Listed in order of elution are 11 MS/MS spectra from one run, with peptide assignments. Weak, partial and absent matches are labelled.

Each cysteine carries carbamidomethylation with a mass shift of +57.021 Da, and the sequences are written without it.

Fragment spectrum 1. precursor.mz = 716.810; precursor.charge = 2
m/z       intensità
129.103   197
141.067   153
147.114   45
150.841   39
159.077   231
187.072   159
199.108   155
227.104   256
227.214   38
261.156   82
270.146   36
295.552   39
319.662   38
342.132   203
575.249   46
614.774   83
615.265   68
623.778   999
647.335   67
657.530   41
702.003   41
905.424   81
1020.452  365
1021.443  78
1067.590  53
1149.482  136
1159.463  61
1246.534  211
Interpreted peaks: 147.11 is y(1) +K; 261.16 is y(2) +N; 647.34 is y(5) +KEE; 905.42 is y(7) +EE; 1020.45 is y(8) +N(+0.98); 1149.48 is y(9) +E; 575.25 is y(9)^2; 1246.53 is y(10) +P; 623.78 is y(10)^2; 187.07 is b(2) +GE; 129.10 is y(1)-H2O; 614.77 is y(10)-H2O^2; 615.27 is y(10)-NH3^2; 159.08 is a(2); 199.11 is int EP-CO; 227.10 is int EP; 342.13 is int PEN(+0.98)
Proposed peptide: GEPEN(+0.98)EEKEENK
Match probability: 99%
PTMs: deamidation on N5
Backbone bonds with an ion: 7 of 11
Source protein: Heterochromatin protein 1-binding protein 3 (HP1BP3, Q5SSJ5)
Taxon: Homo sapiens
Order not shown by the fragments: G1-E2, K8-E10

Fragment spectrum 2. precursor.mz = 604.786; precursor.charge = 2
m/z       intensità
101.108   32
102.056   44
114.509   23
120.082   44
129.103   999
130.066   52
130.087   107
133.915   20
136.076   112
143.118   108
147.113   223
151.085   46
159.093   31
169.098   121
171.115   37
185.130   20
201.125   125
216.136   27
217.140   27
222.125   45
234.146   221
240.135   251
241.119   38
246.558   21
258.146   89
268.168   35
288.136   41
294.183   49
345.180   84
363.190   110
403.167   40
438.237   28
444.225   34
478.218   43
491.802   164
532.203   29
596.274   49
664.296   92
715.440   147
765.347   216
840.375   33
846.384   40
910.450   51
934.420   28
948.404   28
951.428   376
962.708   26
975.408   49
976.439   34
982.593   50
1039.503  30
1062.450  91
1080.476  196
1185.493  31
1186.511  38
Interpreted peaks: 147.11 is y(1) +K; 234.15 is y(2) +S; 363.19 is y(3) +E; 478.22 is y(4) +D; 664.30 is y(5) +W; 765.35 is y(6) +T; 951.43 is y(7) +W; 1080.48 is y(8) +E; 258.15 is b(2) +KE; 444.23 is b(3) +W; 846.38 is b(6) +TWD; 1062.45 is b(8) +ES; 129.10 is y(1)-H2O; 130.09 is y(1)-NH3; 216.14 is y(2)-H2O; 345.18 is y(3)-H2O; 240.14 is b(2)-H2O; 241.12 is b(2)-NH3; 101.11 is a(1); 596.27 is precursor-NH3^2; 288.14 is int WT; 532.20 is int TWDE; 102.06 is immonium E; 159.09 is immonium W
Proposed peptide: KEWTWDESK
Match probability: 99%
PTMs: none
Backbone bonds with an ion: 8 of 8
Source protein: Carboxyl-terminal PDZ ligand of neuronal nitric oxide synthase protein (NOS1AP, O75052)
Taxon: Homo sapiens
Order not shown by the fragments: none

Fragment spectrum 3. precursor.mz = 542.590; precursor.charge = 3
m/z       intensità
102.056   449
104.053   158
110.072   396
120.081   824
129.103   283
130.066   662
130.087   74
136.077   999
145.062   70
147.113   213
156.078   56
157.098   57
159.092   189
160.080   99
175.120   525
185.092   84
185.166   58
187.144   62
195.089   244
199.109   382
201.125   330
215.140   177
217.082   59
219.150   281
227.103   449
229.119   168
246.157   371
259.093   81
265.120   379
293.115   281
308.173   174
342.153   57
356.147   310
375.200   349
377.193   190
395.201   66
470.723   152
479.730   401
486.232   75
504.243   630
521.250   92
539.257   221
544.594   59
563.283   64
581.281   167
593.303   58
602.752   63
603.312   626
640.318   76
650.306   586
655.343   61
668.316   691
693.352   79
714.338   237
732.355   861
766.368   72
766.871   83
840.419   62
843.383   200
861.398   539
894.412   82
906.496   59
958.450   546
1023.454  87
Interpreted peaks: 175.12 is y(1) +R; 246.16 is y(2) +A; 375.20 is y(3) +E; 504.24 is y(4) +E; 603.31 is y(5) +V; 732.36 is y(6) +E; 861.40 is y(7) +E; 958.45 is y(8) +P; 479.73 is y(8)^2; 195.09 is b(2) +HG; 308.17 is b(3) +I; 395.20 is b(4) +S; 581.28 is b(5) +W; 668.32 is b(6) +S; 894.41 is b(8) +PE; 1023.45 is b(9) +E; 486.23 is y(4)-H2O; 714.34 is y(6)-H2O; 843.38 is y(7)-H2O; 470.72 is y(8)-H2O^2; 377.19 is b(4)-H2O; 650.31 is b(6)-H2O; 640.32 is a(6); 157.10 is int SP-CO; 185.09 is int SP; 199.11 is int PE-CO; 201.13 is int IS; 227.10 is int PE; 229.12 is int EV; 259.09 is int EE; 356.15 is int PEE; 102.06 is immonium E; 110.07 is immonium H; 159.09 is immonium W
Proposed peptide: HGISWSPEEVEEAR
Match probability: 99%
PTMs: none
Backbone bonds with an ion: 12 of 13
Source protein: Zinc fingers and homeoboxes protein 2 (ZHX2, Q9Y6X8)
Taxon: Homo sapiens
Order not shown by the fragments: H1-G2

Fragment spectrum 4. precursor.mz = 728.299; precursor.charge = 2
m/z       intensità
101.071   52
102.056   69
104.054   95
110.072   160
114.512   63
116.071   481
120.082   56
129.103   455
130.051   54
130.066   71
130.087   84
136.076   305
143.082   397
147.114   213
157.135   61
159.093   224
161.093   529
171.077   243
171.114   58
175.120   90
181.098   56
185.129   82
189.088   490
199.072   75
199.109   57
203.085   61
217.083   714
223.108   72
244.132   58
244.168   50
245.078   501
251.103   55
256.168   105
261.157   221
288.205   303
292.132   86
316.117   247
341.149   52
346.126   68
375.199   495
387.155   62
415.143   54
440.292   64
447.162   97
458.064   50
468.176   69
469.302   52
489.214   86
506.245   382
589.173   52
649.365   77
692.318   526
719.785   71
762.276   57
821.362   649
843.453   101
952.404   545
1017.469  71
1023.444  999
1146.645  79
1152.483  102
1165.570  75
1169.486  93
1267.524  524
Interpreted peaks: 147.11 is y(1) +K; 261.16 is y(2) +N; 375.20 is y(3) +N; 506.25 is y(4) +M; 692.32 is y(5) +W; 821.36 is y(6) +E; 952.40 is y(7) +M; 1023.44 is y(8) +A; 1152.48 is y(9) +E; 1267.52 is y(10) +N(+0.98); 189.09 is b(2) +ST; 129.10 is y(1)-H2O; 130.09 is y(1)-NH3; 244.13 is y(2)-NH3; 489.21 is y(4)-NH3; 171.08 is b(2)-H2O; 415.14 is b(4)-H2O; 161.09 is a(2); 719.79 is precursor-NH3^2; 199.07 is int TN(+0.98)-H2O; 203.09 is int AM; 217.08 is int TN(+0.98); 245.08 is int N(+0.98)E; 316.12 is int N(+0.98)EA; 346.13 is int TN(+0.98)E; 102.06 is immonium E; 104.05 is immonium M; 159.09 is immonium W
Proposed peptide: STN(+0.98)EAMEWMNNK
Match probability: 99%
PTMs: deamidation on N3
Backbone bonds with an ion: 10 of 11
Source protein: Heat shock 70 kDa protein 4 (HSPA4, P34932)
Taxon: Homo sapiens
Order not shown by the fragments: S1-T2

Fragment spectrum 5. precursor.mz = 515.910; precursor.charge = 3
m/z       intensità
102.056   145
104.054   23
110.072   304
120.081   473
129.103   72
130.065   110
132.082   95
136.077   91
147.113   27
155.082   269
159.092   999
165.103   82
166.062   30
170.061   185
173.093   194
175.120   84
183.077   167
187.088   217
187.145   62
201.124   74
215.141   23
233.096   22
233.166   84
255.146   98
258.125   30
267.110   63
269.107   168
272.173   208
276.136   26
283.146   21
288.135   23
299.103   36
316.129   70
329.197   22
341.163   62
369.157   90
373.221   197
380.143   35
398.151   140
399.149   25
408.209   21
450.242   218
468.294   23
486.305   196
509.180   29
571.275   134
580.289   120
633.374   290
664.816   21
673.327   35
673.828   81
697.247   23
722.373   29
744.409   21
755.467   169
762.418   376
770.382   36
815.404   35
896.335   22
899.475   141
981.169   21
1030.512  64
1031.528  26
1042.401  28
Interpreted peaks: 175.12 is y(1) +R; 272.17 is y(2) +P; 373.22 is y(3) +T; 486.31 is y(4) +L; 633.37 is y(5) +F; 762.42 is y(6) +E; 899.48 is y(7) +H; 450.24 is y(7)^2; 1030.51 is y(8) +M; 580.29 is y(9)^2 +E; 673.33 is y(10)^2 +W; 255.15 is y(2)-NH3; 468.29 is y(4)-H2O; 744.41 is y(6)-H2O; 571.28 is y(9)-H2O^2; 664.82 is y(10)-NH3^2; 183.08 is b(2)-H2O; 369.16 is b(3)-H2O; 1042.40 is b(8)-H2O; 102.06 is a(1); 173.09 is a(2); 187.15 is int LT-CO; 215.14 is int LT; 258.13 is int AW; 267.11 is int HE; 269.11 is int MH; 288.14 is int WE-CO; 316.13 is int WE; 380.14 is int EMH-H2O; 398.15 is int EMH; 104.05 is immonium M; 110.07 is immonium H; 120.08 is immonium F; 159.09 is immonium W
Proposed peptide: EAWEMHEFLTPR
Match probability: 99%
PTMs: none
Backbone bonds with an ion: 10 of 11
Source protein: InaD-like protein (PATJ, Q8NI35)
Taxon: Homo sapiens
Order not shown by the fragments: E1-A2

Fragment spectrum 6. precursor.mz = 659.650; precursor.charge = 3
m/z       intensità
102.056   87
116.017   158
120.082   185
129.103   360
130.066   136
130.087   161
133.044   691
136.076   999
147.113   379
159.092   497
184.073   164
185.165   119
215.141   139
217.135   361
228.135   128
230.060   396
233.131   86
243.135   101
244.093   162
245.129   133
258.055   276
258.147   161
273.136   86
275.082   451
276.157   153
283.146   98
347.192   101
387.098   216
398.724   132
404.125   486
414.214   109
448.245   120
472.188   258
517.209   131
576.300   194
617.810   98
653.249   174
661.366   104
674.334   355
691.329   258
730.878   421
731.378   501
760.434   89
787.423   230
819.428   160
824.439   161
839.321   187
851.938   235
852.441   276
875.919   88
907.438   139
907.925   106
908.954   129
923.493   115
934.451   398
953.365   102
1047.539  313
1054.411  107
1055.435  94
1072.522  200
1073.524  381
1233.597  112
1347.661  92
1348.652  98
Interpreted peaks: 147.11 is y(1) +K; 276.16 is y(2) +E; 347.19 is y(3) +A; 448.25 is y(4) +T; 576.30 is y(5) +Q; 691.33 is y(6) +N(+0.98); 819.43 is y(7) +K; 934.45 is y(8) +D; 1047.54 is y(9) +L; 1347.66 is y(11) +NW; 674.33 is y(11)^2; 730.88 is y(12)^2 +I; 787.42 is y(13)^2 +I; 851.94 is y(14)^2 +E; 908.95 is y(15)^2 +N; 275.08 is b(2) +CN; 404.13 is b(3) +E; 517.21 is b(4) +I; 129.10 is y(1)-H2O; 130.09 is y(1)-NH3; 258.15 is y(2)-H2O; 130.07 is y(2)-NH3^2; 258.06 is b(2)-NH3; 387.10 is b(3)-NH3; 133.04 is a(1); 215.14 is int EI-CO; 228.14 is int IN; 243.14 is int EI; 244.09 is int NE; 414.21 is int INW; 102.06 is immonium E; 159.09 is immonium W; 731.38 is y(12)^2 iso1; 852.44 is y(14)^2 iso1
Proposed peptide: CNEIINWLDKN(+0.98)QTAEK
Match probability: 85%
PTMs: deamidation on N11
Backbone bonds with an ion: 14 of 15
Source protein: Heat shock cognate 71 kDa protein (HSPA8, P11142)
Taxon: Homo sapiens
Order not shown by the fragments: N6-W7

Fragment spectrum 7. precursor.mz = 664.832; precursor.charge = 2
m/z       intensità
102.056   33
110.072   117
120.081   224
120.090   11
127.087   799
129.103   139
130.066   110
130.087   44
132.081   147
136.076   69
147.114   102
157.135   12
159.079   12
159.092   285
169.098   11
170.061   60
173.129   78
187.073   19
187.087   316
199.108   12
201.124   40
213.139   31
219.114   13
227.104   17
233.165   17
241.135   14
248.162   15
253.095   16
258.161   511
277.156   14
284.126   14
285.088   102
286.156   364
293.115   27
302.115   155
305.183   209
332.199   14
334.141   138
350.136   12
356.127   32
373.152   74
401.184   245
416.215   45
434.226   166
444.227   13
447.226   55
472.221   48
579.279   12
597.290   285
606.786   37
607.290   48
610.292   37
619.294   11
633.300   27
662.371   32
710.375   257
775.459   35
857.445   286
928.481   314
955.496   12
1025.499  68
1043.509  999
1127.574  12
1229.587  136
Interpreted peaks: 147.11 is y(1) +K; 248.16 is y(2) +T; 305.18 is y(3) +G; 434.23 is y(4) +E; 597.29 is y(5) +Y; 710.38 is y(6) +L; 857.45 is y(7) +F; 928.48 is y(8) +A; 1043.51 is y(9) +D; 1229.59 is y(10) +W; 286.16 is b(2) +VW; 401.18 is b(3) +D; 472.22 is b(4) +A; 619.29 is b(5) +F; 129.10 is y(1)-H2O; 130.09 is y(1)-NH3; 416.22 is y(4)-H2O; 579.28 is y(5)-H2O; 1025.50 is y(9)-H2O; 606.79 is y(10)-NH3^2; 258.16 is a(2); 444.23 is a(4); 159.08 is int GT; 187.07 is int DA; 219.11 is int AF; 277.16 is int LY; 293.12 is int YE; 302.12 is int WD; 332.20 is int AFL; 334.14 is int DAF; 350.14 is int YEG; 373.15 is int WDA; 447.23 is int DAFL; 102.06 is immonium E; 120.08 is immonium F; 136.08 is immonium Y; 159.09 is immonium W; 607.29 is y(10)-NH3^2 iso1
Proposed peptide: VWDAFLYEGTK
Match probability: 99%
PTMs: none
Backbone bonds with an ion: 10 of 10
Source protein: TBC1 domain family member 2A (TBC1D2, Q9BYX2)
Taxon: Homo sapiens
Order not shown by the fragments: none

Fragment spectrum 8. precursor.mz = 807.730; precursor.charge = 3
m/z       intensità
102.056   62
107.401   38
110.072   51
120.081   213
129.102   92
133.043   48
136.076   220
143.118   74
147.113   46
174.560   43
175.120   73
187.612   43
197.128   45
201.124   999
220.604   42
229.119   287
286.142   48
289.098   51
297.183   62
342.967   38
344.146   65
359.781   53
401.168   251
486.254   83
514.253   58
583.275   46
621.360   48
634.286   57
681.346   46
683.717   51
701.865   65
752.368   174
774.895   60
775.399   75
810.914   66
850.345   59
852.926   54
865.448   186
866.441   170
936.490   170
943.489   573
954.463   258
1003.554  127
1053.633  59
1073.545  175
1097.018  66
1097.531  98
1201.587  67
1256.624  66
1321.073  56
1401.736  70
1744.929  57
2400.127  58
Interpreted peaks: 175.12 is y(1) +R; 752.37 is y(6); 865.45 is y(7) +L; 936.49 is y(8) +A; 1073.55 is y(9) +H; 1201.59 is y(10) +Q; 1401.74 is y(12) +SL; 774.90 is y(13)^2 +F; 954.46 is y(16)^2 +CQA; 1097.02 is y(19)^2 +DGL; 229.12 is b(2) +DI; 344.15 is b(3) +D; 401.17 is b(4) +G; 514.25 is b(5) +L; 201.12 is a(2); 486.25 is a(5); 286.14 is int IDG; 289.10 is int CQ; 110.07 is immonium H; 120.08 is immonium F; 133.04 is immonium C(cam); 136.08 is immonium Y; 775.40 is y(13)^2 iso1
Proposed peptide: DIDGLCQAFSLQHALAQSYQR
Match probability: 99%
PTMs: only the fixed ones
Backbone bonds with an ion: 12 of 20
Source protein: 3'-5' exoribonuclease HELZ2 (HELZ2, Q9BYK8)
Taxon: Homo sapiens
Order not shown by the fragments: D1-I2, C6-A8, S10-L11, A16-Q20

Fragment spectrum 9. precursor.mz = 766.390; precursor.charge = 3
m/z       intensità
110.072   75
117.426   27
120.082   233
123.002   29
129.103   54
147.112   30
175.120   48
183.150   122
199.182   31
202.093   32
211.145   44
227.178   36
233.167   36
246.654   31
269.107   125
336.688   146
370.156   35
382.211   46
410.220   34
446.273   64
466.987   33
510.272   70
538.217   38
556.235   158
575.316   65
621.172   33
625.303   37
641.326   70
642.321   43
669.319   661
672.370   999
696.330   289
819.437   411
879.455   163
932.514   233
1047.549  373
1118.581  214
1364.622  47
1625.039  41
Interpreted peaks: 175.12 is y(1) +R; 446.27 is y(4) +GTI; 575.32 is y(5) +E; 672.37 is y(6) +P; 336.69 is y(6)^2; 819.44 is y(7) +F; 410.22 is y(7)^2; 932.51 is y(8) +L; 1047.55 is y(9) +D; 1118.58 is y(10) +A; 269.11 is b(2) +HM; 370.16 is b(3) +T; 556.24 is b(4) +W; 669.32 is b(5) +I; 879.46 is b(7) +PL; 641.33 is a(5); 183.15 is int IP-CO; 211.15 is int IP; 382.21 is int PLGN; 110.07 is immonium H; 120.08 is immonium F
Proposed peptide: HMTWIPLGNQADLFPEGTIR selected as M+1
Match probability: 80%
Lower-ranked matches: HMTWIPLGN(+0.98)QADLFPEGTIR 5%
Source protein: DNA-directed RNA polymerases I and III subunit RPAC1 (POLR1C, O15160)
Taxon: Homo sapiens

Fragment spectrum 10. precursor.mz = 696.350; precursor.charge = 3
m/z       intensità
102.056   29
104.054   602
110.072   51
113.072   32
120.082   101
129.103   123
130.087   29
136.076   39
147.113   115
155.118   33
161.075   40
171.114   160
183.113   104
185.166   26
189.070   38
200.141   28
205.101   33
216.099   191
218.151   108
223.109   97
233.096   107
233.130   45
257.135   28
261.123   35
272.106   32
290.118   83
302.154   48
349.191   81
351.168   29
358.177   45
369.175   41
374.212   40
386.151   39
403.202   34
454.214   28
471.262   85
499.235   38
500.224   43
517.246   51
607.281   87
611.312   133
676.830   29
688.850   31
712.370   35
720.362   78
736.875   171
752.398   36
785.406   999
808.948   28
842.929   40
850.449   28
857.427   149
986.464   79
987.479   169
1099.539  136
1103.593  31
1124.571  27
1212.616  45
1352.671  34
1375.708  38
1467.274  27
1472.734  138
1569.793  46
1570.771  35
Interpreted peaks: 147.11 is y(1) +K; 218.15 is y(2) +A; 349.19 is y(3) +M; 607.28 is y(5) +EE; 720.36 is y(6) +L; 857.43 is y(7) +H; 986.46 is y(8) +E; 1099.54 is y(9) +L; 1212.62 is y(10) +I; 1375.71 is y(11) +Y; 1472.73 is y(12) +P; 736.88 is y(12)^2; 1569.79 is y(13) +P; 785.41 is y(13)^2; 171.11 is b(2) +LG; 302.15 is b(3) +M; 403.20 is b(4) +T; 517.25 is b(5) +N; 129.10 is y(1)-H2O; 130.09 is y(1)-NH3; 200.14 is y(2)-H2O; 499.24 is b(5)-H2O; 500.22 is b(5)-NH3; 161.08 is int GM-CO; 189.07 is int GM; 205.10 is int MT-CO; 216.10 is int TN; 233.10 is int MT; 233.13 is int PY-CO; 261.12 is int PY; 272.11 is int GMT-H2O; 290.12 is int GMT; 358.18 is int PPY; 471.26 is int PPYI; 102.06 is immonium E; 104.05 is immonium M; 110.07 is immonium H; 136.08 is immonium Y
Proposed peptide: LGMTNPPYILEHLEEMAK selected as M+1
Match probability: 60%
Lower-ranked matches: LGMTN(+0.98)PPYILEHLEEMAK 30%
Source protein: Threonylcarbamoyladenosine tRNA methylthiotransferase (CDKAL1, Q5VV42)
Taxon: Homo sapiens

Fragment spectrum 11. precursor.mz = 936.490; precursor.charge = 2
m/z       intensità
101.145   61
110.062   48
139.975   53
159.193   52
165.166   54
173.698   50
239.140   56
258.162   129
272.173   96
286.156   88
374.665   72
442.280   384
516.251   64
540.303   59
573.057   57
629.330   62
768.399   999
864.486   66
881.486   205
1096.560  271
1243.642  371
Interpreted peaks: 272.17 is y(2) +PR; 442.28 is y(4) +GL; 768.40 is y(7) +PNN(+0.98); 881.49 is y(8) +I; 1096.56 is y(10) +SQ; 1243.64 is y(11) +F; 286.16 is b(2) +WV; 516.25 is b(4) +TE; 629.33 is b(5) +I; 258.16 is a(2)
Proposed peptide: WVTEIFSQIPNN(+0.98)GLPR
Match probability: 98%
PTMs: deamidation on N12
Backbone bonds with an ion: 8 of 15
Source protein: Nardilysin (NRDC, O43847)
Taxon: Homo sapiens
Order not shown by the fragments: W1-V2, T3-E4, S7-Q8, P10-N12, G13-L14, P15-R16

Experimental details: Source organism: Homo sapiens. Experimental condition: material: cell line. Proteins were proteolysed with trypsin. The technique used to fragment the peptides was HCD.